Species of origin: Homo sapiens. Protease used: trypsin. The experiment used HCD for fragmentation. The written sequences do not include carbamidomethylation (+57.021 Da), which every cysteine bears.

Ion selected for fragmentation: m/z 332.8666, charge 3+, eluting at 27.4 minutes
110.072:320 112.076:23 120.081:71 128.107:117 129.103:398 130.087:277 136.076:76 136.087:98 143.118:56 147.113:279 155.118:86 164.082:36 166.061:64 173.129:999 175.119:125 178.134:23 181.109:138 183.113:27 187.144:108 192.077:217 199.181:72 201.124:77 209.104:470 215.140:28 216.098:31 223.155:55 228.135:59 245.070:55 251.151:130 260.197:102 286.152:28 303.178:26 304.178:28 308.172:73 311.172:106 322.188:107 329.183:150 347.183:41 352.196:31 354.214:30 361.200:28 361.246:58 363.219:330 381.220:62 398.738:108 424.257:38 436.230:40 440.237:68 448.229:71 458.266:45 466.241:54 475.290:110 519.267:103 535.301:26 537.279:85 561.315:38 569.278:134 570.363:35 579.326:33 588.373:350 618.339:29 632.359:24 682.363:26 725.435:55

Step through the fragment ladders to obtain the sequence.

In neutral form, the 3+ precursor at m/z 332.8666 has a mass of 995.578 Da.

y ladder, read from the C-terminal end, beginning with water plus a proton (19.018):
y1 147.113: +128.095 = K
y2 260.197: +113.084 = L/I
y3 361.246: +101.049 = T
y4 475.290: +114.044 = N
y5 588.373: +113.083 = L/I
y6 725.435: +137.062 = H
How far from the last y ion to MH+? 271.15 = residues left unassigned

Result: {271.15}HLNTLK, incomplete where a mass is shown. L stands for leucine or isoleucine, which have the same mass.

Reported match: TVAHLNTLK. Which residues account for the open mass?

271.15 Da is TVA, whose residues add up to 271.153.
Whole peptide: calculated 995.576 Da, measured 995.578.

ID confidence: 99%
Ion assignments: 147.113 (y(1)) | 260.197 (y(2)) | 361.246 (y(3)) | 475.290 (y(4)) | 588.373 (y(5)) | 725.435 (y(6)) | 363.219 (y(6)^2) | 398.738 (y(7)^2) | 201.124 (b(2)) | 129.103 (y(1)-H2O) | 130.087 (y(1)-NH3) | 458.266 (y(4)-NH3) | 570.363 (y(5)-H2O) | 354.214 (y(6)-H2O^2) | 183.113 (b(2)-H2O) | 618.339 (b(6)-H2O) | 173.129 (a(2)) | 181.109 (internal AH-CO) | 187.144 (internal TL-CO) | 209.104 (internal AH) | 215.140 (internal TL) | 216.098 (internal NT) | 223.155 (internal HL-CO) | 228.135 (internal LN) | 251.151 (internal HL) | 308.172 (internal VAH) | 311.172 (internal LNT-H2O) | 322.188 (internal AHL) | 329.183 (internal LNT) | 436.230 (internal AHLN) | 466.241 (internal HLNT) | 110.072 (immonium H)